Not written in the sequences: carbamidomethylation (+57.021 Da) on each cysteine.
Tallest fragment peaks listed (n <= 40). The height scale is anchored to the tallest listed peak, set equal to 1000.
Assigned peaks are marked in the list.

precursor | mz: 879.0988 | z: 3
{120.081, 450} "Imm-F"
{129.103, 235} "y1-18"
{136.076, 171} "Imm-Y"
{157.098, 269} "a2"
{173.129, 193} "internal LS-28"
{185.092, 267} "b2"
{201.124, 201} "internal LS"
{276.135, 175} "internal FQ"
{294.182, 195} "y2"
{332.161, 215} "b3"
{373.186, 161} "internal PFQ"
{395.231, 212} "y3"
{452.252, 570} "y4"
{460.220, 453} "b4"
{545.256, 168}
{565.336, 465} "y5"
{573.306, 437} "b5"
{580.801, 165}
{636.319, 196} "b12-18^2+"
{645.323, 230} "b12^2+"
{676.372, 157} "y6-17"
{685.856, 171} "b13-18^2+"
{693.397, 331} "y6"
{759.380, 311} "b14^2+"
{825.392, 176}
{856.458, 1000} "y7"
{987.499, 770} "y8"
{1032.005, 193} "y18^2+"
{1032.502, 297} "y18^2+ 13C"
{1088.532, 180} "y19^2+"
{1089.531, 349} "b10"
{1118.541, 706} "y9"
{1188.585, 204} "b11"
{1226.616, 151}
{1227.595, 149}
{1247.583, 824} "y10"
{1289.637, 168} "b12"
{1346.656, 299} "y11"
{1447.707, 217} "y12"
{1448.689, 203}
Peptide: SPFQLSEGKN[Deamidated]VTVEMMYQIGTFK (99%)
PTMs: deamidation on N10; Formula: C118H183N27O37S2; Calculated monoisotopic mass: 2634.2710 Da; Bonds covered: 16 of 22; Protein: Serpin B11 (SERPINB11, Q96P15); Location: 200-222; Precursor neutral mass: 2634.275 Da

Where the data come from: Derived from Homo sapiens. Proteins were cut into peptides with trypsin. The fragmentation method was HCD.